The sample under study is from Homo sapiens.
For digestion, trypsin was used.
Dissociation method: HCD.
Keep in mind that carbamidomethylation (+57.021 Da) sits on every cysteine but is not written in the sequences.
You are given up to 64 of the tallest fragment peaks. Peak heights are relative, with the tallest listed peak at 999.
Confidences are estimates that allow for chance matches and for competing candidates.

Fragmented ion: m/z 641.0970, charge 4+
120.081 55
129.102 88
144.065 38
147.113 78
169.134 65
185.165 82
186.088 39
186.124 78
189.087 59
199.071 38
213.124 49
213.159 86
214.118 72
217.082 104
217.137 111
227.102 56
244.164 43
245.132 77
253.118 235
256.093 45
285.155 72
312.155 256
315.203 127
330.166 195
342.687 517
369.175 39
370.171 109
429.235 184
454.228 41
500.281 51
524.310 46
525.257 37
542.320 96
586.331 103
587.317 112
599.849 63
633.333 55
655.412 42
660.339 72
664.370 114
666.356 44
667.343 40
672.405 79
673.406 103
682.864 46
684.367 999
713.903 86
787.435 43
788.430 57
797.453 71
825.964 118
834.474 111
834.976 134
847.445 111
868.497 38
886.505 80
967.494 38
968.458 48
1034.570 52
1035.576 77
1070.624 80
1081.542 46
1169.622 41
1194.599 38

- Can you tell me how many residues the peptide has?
  24 residues.

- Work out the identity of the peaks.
  129.102 [y1-H2O+] | 147.113 [y1+] | 185.165 [internal IV-CO] | 186.088 [internal NA] | 189.087 [a2+] | 199.071 [b2-H2O+] | 213.159 [internal IV] | 217.082 [b2+] | 227.102 [internal PE] | 285.155 [y6-H2O++] | 312.155 [b3-H2O+] | 315.203 [y3+] | 330.166 [b3+] | 342.687 [y7++] | 370.171 [internal PSAN] | 429.235 [b4+] | 454.228 [internal PELN] | 500.281 [y5+] | 524.310 [b5-H2O+] | 542.320 [b5+] | 587.317 [y6+] | 666.356 [y7-H2O+] | 667.343 [y7-NH3+] | 684.367 [y7+] | 797.453 [y8+] | 847.445 [b15++] | 1169.622 [b10+]

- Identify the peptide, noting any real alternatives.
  {"DTIVLLCKPEPELNAAIPSANPAK": "very high, 99%"}